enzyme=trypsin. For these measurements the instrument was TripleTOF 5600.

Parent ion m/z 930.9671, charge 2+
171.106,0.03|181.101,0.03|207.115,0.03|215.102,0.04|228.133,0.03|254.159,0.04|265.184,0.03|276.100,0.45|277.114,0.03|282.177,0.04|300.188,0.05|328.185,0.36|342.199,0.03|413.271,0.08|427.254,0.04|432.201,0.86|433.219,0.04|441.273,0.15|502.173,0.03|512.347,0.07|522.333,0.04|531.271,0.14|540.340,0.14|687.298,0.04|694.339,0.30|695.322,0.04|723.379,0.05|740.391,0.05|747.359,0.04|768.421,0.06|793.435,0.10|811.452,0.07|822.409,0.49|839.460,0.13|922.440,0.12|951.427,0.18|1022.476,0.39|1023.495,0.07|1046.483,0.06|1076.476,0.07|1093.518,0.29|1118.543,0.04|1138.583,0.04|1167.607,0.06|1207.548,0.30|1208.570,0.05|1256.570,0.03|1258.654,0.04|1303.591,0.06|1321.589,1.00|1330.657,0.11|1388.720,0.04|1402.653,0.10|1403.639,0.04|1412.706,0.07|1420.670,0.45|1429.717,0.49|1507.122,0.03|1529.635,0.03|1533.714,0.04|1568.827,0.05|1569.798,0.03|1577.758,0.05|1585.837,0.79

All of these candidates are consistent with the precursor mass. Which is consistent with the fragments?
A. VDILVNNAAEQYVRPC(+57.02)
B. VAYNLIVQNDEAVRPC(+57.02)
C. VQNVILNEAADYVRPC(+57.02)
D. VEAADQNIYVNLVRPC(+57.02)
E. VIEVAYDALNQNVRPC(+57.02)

VDILVNNAAEQYVRPC(+57.02), labeled A.

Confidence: secure, 99%
Identified fragments:
b2+: 215.102
RP internal: 254.159
y2+: 276.100
a3+: 300.188
b3+: 328.185
DIL internal: 342.199
y3+: 432.201
b4+: 441.273
a5+: 512.347
b5-H2O+: 522.333
y4+: 531.271
b5+: 540.340
y5+: 694.339
b7+: 768.421
b14++: 793.435
y6+: 822.409
b8+: 839.460
precursor-NH3++: 922.440
y7+: 951.427
y8+: 1022.476
y9-NH3+: 1076.476
y9+: 1093.518
b11+: 1167.607
y10+: 1207.548
y11-H2O+: 1303.591
y11+: 1321.589
b12+: 1330.657
y12-H2O+: 1402.653
y12-NH3+: 1403.639
b13-NH3+: 1412.706
y12+: 1420.670
b13+: 1429.717
b14-NH3+: 1568.827
b14+: 1585.837